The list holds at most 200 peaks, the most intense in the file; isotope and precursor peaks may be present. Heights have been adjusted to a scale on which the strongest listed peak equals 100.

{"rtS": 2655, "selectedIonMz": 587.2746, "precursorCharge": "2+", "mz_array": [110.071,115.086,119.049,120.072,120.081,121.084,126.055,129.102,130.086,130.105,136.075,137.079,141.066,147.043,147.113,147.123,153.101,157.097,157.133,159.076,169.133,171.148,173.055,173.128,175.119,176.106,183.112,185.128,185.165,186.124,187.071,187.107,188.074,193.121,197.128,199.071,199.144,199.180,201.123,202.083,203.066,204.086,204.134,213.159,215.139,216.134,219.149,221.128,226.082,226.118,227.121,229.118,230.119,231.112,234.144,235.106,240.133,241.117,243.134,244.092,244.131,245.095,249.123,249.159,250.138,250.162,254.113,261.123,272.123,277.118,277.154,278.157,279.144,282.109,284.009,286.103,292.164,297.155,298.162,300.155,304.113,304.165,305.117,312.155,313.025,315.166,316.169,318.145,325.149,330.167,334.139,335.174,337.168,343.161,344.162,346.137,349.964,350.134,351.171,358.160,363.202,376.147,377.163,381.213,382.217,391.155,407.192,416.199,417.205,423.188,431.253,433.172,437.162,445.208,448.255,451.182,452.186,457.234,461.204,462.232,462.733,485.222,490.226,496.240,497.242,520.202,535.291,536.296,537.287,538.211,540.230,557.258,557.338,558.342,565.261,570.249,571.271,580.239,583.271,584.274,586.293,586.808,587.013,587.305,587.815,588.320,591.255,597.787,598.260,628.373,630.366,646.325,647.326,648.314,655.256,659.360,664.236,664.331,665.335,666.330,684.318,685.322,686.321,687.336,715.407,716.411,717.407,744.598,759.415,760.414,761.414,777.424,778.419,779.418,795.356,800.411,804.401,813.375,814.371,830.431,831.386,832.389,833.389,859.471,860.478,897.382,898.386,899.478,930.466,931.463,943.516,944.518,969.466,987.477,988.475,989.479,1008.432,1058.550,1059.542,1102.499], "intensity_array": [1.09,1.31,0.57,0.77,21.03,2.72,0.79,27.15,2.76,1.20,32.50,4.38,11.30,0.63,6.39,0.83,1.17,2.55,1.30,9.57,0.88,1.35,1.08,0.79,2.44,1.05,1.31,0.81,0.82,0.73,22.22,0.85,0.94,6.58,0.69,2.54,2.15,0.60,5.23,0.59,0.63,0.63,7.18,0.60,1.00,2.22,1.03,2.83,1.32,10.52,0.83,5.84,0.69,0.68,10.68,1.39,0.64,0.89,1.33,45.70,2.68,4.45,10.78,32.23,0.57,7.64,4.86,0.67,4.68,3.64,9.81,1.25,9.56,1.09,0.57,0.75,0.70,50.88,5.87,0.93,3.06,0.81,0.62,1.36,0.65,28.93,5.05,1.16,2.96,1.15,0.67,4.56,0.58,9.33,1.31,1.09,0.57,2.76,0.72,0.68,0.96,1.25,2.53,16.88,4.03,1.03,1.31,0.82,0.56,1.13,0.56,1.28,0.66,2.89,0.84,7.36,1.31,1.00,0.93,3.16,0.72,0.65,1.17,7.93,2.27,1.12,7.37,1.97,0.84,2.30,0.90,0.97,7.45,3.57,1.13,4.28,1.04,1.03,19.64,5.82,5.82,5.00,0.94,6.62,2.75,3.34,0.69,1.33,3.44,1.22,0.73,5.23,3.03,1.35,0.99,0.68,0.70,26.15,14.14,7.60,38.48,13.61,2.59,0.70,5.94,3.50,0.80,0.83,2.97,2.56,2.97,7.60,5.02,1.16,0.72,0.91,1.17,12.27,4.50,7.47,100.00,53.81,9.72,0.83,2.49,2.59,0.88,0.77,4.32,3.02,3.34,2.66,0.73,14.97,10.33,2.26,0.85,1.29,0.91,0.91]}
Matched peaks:
147.11,y1 +K
234.14,y2 +S
381.21,y3 +F
496.24,y4 +D
583.27,y5 +S
684.32,y6 +T
831.39,y7 +F
416.20,y7^2
987.48,y9 +GV
1102.50,y10 +D
187.07,b2 +AD
244.09,b3 +G
343.16,b4 +V
490.23,b5 +F
129.10,y1-H2O
130.09,y1-NH3
216.13,y2-H2O
363.20,y3-H2O
565.26,y5-H2O
813.38,y7-H2O
407.19,y7-H2O^2
969.47,y9-H2O
226.08,b3-H2O
325.15,b4-H2O
159.08,a2
315.17,a4
462.23,a5
157.10,internal GV
173.06,internal DG
203.07,internal SD
221.13,internal FT-CO
231.11,internal FT-H2O
235.11,internal FS
249.12,internal FT
272.12,internal DGV
286.10,internal TSD-H2O
304.11,internal TSD
304.17,internal GVF
350.13,internal SDF
437.16,internal SDFS
451.18,internal FTSD
120.08,Imm-F
121.08,Imm-F 13C
130.11,y1-H2O 13C
188.07,b2 13C
245.10,b3 13C
305.12,internal TSD 13C
316.17,a4 13C
344.16,b4 13C
382.22,y3 13C
452.19,internal FTSD 13C
497.24,y4 13C
584.27,y5 13C
685.32,y6 13C
686.32,y6 13C2
832.39,y7 13C
833.39,y7 13C2
988.48,y9 13C
989.48,y9 13C2
Likeliest peptide: ADGVFTSDFSK
Posterior probability: 99%
PTMs: none; Monoisotopic mass: 1172.5350 Da; Mass error: -0.3 ppm; Bond coverage: 10 of 10; Protein match: VIP peptides (VIP, P01282); Protein's organism: Homo sapiens; Residues the ladder does not order: none

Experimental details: The sample was taken from Homo sapiens. Fragmented by HCD.